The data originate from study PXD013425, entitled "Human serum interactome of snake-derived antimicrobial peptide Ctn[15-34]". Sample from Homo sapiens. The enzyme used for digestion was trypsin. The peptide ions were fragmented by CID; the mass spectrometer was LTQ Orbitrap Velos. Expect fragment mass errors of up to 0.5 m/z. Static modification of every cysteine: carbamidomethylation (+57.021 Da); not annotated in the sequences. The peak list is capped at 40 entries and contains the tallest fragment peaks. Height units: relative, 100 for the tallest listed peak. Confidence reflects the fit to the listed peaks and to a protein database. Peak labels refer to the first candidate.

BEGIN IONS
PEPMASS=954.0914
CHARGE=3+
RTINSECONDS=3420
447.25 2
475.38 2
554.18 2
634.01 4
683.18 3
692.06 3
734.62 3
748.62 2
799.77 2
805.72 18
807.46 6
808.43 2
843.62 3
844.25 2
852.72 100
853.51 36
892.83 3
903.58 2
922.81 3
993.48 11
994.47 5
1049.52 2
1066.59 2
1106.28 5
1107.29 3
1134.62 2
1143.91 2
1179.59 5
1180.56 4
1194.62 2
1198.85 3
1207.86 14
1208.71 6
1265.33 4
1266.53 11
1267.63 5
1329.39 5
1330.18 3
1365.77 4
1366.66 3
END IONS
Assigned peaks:
y4: 475.38
y7 +GCD: 807.46
y9 +GE: 993.48
y10 +W: 1179.59
y11 +S: 1266.53
y11^2+: 634.01
y12 +V: 1365.77
y20^2+: 1207.86
y20^3+: 805.72
y21^2+ +N(deam): 1265.33
b4: 447.25
b7 +NRW: 903.58
b8 +Y: 1066.59
b9 +Q: 1194.62
b11^2+ +MG: 692.06
b12^2+ +I: 748.62
b22^2+: 1329.39
y7 M+1: 808.43
y9 M+1: 994.47
y10 M+1: 1180.56
y11 M+1: 1267.63
y12 M+1: 1366.66
Candidates:
- SPFN(deam)NRWYQMGIVSWGEGCDRDGK (moderate)
- SPFNN(deam)RWYQMGIVSWGEGCDRDGK (very weak)
Same sequence; the site is what is uncertain.
From protein: Prothrombin (F2, P00734); Position in protein: 576-599